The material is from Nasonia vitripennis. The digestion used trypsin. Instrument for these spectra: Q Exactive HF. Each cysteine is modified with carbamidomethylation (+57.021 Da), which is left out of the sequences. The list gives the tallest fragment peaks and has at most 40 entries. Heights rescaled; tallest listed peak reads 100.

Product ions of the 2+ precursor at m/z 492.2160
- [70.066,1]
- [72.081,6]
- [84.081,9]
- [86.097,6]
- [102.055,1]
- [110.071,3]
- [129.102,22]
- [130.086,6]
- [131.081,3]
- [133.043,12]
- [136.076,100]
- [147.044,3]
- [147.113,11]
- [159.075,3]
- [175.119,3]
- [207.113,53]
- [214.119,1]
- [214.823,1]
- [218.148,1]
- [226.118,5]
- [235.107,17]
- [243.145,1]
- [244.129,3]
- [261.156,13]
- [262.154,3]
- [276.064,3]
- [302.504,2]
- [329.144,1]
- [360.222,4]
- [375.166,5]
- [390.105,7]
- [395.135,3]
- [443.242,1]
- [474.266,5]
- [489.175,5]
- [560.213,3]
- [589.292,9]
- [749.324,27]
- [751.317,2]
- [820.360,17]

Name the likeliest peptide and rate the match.
YACDNVNK
How sure: high, 99%
Not ruled out: none

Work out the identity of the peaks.
72.081 imm V
84.081 imm K-NH3
129.102 y1-H2O
130.086 y1-NH3
133.043 imm C(cam)
136.076 imm Y
147.113 y1
207.113 a2
214.119 int NV
235.107 b2
243.145 y2-H2O
244.129 y2-NH3
261.156 y2
276.064 int CD
329.144 int DNV
360.222 y3
375.166 y6(2+)
390.105 int CDN
395.135 b3
474.266 y4
489.175 int CDNV
589.292 y5
749.324 y6
820.360 y7